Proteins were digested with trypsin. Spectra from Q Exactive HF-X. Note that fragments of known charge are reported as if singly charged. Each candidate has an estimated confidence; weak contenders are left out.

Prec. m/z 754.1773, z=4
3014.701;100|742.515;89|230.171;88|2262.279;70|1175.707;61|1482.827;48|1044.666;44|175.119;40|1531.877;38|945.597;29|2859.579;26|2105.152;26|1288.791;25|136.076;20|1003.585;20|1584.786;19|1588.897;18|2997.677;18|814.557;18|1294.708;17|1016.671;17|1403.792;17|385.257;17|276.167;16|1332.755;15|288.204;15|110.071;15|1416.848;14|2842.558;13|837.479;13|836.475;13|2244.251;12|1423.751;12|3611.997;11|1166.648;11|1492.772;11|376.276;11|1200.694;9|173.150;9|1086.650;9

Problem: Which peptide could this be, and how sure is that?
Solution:
* (tmt)-AGVK(tmt)MVMIQDGPQNTGADK(tmt)PLR (0.99)

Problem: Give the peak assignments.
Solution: y1 = 175.119, y2 = 288.204, y3 = 385.257, y4 = 742.515, y8 = 1086.650, y9 = 1200.694, y12 = 1482.827, b4 = 814.557, b5 = 945.597, b6 = 1044.666, b7 = 1175.707, b8 = 1288.791, b9 = 1416.848, b10 = 1531.877, b11 = 1588.897, a6 = 1016.671, intact tag = 230.171

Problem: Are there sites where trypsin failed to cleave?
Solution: Missed cleavages: 1; C-terminal to K4.

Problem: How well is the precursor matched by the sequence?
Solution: Calculated m/z: 754.1778; error: -0.7 ppm.

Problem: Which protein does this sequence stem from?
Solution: Far upstream element-binding protein 1 (FUBP1, Q96AE4), residues 215 to 236.

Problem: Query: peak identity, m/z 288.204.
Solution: That's y2 at m/z 288.204, in other words the last 2 residues (LR), charge 1+.